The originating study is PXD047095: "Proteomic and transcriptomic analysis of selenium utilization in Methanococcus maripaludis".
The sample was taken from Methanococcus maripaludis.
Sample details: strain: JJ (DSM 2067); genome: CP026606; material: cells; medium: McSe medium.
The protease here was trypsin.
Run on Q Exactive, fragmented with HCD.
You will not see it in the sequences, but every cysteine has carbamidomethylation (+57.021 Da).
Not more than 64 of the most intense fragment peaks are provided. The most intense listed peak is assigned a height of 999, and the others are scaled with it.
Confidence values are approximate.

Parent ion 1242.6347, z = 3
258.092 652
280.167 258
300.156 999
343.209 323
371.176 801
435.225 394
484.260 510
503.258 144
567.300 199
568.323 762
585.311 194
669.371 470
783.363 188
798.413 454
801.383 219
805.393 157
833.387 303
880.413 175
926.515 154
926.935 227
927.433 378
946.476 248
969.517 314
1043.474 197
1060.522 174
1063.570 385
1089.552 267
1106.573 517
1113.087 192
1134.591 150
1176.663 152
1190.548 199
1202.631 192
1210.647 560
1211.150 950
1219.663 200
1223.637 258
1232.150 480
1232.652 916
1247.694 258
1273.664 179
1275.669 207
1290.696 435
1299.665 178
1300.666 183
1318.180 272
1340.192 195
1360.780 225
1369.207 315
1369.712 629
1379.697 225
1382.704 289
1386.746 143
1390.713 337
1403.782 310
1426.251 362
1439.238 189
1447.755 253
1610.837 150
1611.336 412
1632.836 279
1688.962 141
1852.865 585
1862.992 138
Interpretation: LADYPCLLTSEPVTATMMTNIIALHK(+43.01)ETPGAPAR (0.40) / something unlisted (0.60)
Neutral mass: 3724.882 Da
Peak annotations: b3 (300.156), y3 (343.209), int(PCL) (371.176), int(PCLL) (484.260), y6 (568.323), int(PCLLT) (585.311), y7 (669.371), y8 (798.413), a7 (805.393), b7 (833.387), b8 (946.476), y9 (969.517), y10-NH3 (1089.552), y10 (1106.573), y11-NH3 (1202.631), y11 (1219.663), y23-NH3^2 (1223.637), y23^2 (1232.150), y23^2 iso1 (1232.652), y12-NH3 (1273.664), y12 (1290.696), y25^2 (1340.192), y13-NH3 (1386.746), y26^2 (1390.713), y13 (1403.782), y17 (1862.992)